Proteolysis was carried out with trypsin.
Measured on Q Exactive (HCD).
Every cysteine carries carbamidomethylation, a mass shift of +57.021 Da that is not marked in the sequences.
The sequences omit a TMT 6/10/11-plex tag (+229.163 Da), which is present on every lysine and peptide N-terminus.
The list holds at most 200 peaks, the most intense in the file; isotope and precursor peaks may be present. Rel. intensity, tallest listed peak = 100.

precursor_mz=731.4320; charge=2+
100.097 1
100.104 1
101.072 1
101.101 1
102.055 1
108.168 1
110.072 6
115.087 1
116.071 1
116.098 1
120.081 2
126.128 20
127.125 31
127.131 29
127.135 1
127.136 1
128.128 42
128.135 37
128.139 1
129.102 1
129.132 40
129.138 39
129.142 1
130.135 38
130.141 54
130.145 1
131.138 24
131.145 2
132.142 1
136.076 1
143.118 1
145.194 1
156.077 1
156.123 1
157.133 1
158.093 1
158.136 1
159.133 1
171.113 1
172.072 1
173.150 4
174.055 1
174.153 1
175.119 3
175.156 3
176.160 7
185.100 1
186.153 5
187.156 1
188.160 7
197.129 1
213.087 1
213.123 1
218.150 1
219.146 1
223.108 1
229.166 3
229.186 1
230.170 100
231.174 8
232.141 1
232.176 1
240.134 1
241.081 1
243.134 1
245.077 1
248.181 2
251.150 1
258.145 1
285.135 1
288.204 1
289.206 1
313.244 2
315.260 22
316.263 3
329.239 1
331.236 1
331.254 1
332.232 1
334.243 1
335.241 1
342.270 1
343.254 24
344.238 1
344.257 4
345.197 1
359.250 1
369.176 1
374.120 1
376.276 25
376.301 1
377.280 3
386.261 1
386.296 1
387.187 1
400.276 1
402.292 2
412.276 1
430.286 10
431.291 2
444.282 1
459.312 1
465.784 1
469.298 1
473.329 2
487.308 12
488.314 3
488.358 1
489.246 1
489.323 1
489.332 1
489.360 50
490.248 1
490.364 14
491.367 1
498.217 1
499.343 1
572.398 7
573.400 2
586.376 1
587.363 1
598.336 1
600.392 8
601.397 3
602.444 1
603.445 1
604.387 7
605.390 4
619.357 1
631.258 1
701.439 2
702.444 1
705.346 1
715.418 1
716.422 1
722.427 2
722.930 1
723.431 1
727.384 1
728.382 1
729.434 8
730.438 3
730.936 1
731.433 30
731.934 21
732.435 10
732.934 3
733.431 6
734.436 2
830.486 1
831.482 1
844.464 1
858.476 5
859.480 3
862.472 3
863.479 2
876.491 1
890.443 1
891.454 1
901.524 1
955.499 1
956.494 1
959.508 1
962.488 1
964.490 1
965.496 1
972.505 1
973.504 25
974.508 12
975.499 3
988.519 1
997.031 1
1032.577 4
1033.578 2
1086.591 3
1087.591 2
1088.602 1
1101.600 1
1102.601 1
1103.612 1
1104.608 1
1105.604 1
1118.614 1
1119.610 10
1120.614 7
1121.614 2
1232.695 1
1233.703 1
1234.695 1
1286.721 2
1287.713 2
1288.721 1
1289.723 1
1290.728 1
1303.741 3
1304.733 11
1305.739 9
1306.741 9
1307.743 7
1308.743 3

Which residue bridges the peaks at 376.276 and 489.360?
gap=113.084; residue=leucine or isoleucine (L/I); residue mass=113.084

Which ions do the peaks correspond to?
imm. E	102.055
reporter	126.128
reporter	127.125
reporter	127.131
reporter	127.135
reporter	127.136
reporter	128.128
reporter	128.135
reporter	128.139
reporter	129.132
reporter	129.138
reporter	129.142
reporter	130.135
reporter	130.141
reporter	130.145
reporter	131.138
reporter	131.145
reporter isotope	132.142
int GL-CO	143.118
int GL	171.113
cleaved tag	230.170
cleaved tag isotope	231.174
cleaved tag 2nd isotope	232.176
int SGL-H2O	240.134
int LE	243.134
int ED	245.077
int SGL	258.145
a1	315.260
a1 isotope	316.263
b1	343.254
b1 isotope	344.257
y1-NH3	359.250
int EED	374.120
y1	376.276
y1 isotope	377.280
int SGLE	387.187
a2	402.292
b2-H2O	412.276
b2	430.286
b2 isotope	431.291
a3	459.312
b3-H2O	469.298
b3	487.308
b3 isotope	488.314
y2	489.360
y2 isotope	490.364
y2 2nd isotope	491.367
a4	572.398
a4 isotope	573.400
y3-H2O	586.376
y3-NH3	587.363
b4	600.392
b4 isotope	601.397
y3	604.387
y3 isotope	605.390
a5	701.439
a5 isotope	702.444
y4-H2O	715.418
y4-H2O isotope	716.422
precursor-H2O++	722.427
precursor-H2O++ isotope	722.930
precursor-H2O++ 2nd isotope	723.431
b5	729.434
b5 isotope	730.438
precursor++	731.433
precursor++ isotope	731.934
precursor++ 2nd isotope	732.435
precursor++ 3rd isotope	732.934
a6	830.486
a6 isotope	831.482
y5-H2O	844.464
b6	858.476
b6 isotope	859.480
y5	862.472
y5 isotope	863.479
b7-H2O	955.499
b7-H2O isotope	956.494
b7	973.504
b7 isotope	974.508
y7	1032.577
y7 isotope	1033.578
b8	1086.591
b8 isotope	1087.591
b8 2nd isotope	1088.602
y8-H2O	1101.600
y8-H2O isotope	1102.601
y8-H2O 2nd isotope	1103.612
y8	1119.610
y8 isotope	1120.614
y8 2nd isotope	1121.614

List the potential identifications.
- ISGLEEDLK [99%]

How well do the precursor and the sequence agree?
The error is +0.2 ppm, given a calculated m/z of 731.4319.